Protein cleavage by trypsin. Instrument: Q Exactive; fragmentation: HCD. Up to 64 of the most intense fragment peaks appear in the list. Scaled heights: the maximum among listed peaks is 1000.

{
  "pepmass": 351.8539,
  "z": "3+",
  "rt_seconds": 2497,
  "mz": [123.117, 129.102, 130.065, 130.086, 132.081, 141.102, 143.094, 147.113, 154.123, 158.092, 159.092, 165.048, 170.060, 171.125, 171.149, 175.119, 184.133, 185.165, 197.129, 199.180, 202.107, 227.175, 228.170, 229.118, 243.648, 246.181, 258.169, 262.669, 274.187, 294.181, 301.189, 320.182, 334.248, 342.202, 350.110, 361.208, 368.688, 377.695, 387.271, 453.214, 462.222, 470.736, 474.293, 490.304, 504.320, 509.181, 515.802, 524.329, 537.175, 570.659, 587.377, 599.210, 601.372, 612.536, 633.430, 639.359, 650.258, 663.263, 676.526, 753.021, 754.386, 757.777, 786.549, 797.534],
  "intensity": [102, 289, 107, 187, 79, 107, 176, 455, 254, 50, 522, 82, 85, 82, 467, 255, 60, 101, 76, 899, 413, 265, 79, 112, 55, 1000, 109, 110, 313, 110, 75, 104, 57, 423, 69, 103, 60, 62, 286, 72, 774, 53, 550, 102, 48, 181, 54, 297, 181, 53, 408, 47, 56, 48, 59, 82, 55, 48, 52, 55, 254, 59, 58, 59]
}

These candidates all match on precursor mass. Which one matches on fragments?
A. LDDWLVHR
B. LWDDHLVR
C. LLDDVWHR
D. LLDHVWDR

B.

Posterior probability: 99%
Explained peaks: 158.09: y1-NH3; 159.09: Imm-W; 175.12: y1; 262.67: y4 2+; 274.19: y2; 320.18: y5 2+; 368.69: y6-H2O 2+; 377.70: y6 2+; 387.27: y3; 462.22: y7-NH3 2+; 470.74: y7 2+; 524.33: y4; 639.36: y5; 754.39: y6